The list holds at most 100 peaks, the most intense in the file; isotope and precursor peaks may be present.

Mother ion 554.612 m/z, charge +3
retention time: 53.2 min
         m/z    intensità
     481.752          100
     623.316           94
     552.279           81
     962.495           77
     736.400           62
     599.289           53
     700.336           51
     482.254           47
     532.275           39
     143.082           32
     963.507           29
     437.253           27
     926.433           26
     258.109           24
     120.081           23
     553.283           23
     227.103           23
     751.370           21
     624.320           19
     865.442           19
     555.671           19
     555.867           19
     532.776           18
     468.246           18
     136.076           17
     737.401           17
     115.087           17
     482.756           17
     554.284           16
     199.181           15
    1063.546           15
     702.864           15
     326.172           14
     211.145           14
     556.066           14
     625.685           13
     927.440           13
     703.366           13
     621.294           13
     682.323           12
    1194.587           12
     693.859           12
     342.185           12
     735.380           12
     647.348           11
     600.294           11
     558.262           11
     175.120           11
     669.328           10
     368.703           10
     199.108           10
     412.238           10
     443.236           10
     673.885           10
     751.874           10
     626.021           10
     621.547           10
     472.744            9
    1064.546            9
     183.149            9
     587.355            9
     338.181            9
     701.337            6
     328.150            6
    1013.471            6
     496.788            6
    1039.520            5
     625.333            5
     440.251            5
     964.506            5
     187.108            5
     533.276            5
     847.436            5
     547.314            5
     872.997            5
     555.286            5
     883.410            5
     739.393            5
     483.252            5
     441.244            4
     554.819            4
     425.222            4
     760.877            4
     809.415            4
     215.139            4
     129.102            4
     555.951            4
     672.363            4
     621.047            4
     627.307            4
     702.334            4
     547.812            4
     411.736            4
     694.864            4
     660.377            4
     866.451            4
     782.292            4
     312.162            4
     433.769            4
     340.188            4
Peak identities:
  481.752 y8^2
  623.316 y5
  552.279 y4
  962.495 y8
  736.400 y6
  599.289 b6
  700.336 b7
  482.254 y8^2 13C
  532.275 y9^2
  143.082 b2
  963.507 y8 13C
  437.253 y3
  926.433 b9
  258.109 b3
  553.283 y4 13C
  227.103 internal PE
  751.370 y13-H2O^2
  624.320 y5 13C
  865.442 y7
  532.776 y9^2 13C
  468.246 b5
  136.076 Imm-Y
  737.401 y6 13C
  115.087 a2
  482.756 y8^2 13C2
  554.284 y4 13C2
  1063.546 y9
  702.864 y12^2
  326.172 internal DPL
  211.145 internal PL
  927.440 b9 13C
  703.366 y12^2 13C
  682.323 b7-H2O
  1194.587 y10
  693.859 y12-H2O^2
  342.185 internal PLM
  600.294 b6 13C
  175.120 y1
  669.328 internal PLMTPE
  368.703 y6^2
  199.108 internal TP
  443.236 internal PLMT
  751.874 y13-H2O^2 13C
  472.744 y8-H2O^2
  1064.546 y9 13C
  183.149 internal PL-CO
  338.181 y2
  701.337 b7 13C
  328.150 internal TPE
  1039.520 b10
  440.251 a5
  964.506 y8 13C2
  533.276 y9^2 13C2
  847.436 y7-H2O
  555.286 y4 13C3
  702.334 b7 13C2
  866.451 y7 13C
  312.162 y5^2
  340.188 internal PEL
Sequence: AADPLMTPELADVYR (very strong, 99%)
PTMs: none
Formula: C73H116N18O24S
Calculated mass: 1660.8131 Da
Intensity explained: 80%
Bond coverage: 12 of 14
Source protein: Ameloblastin (AMBN, Q9NP70)
Precursor neutral mass: 1660.814 Da

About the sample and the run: Sample: Homo sapiens. Fragmentation was done with HCD.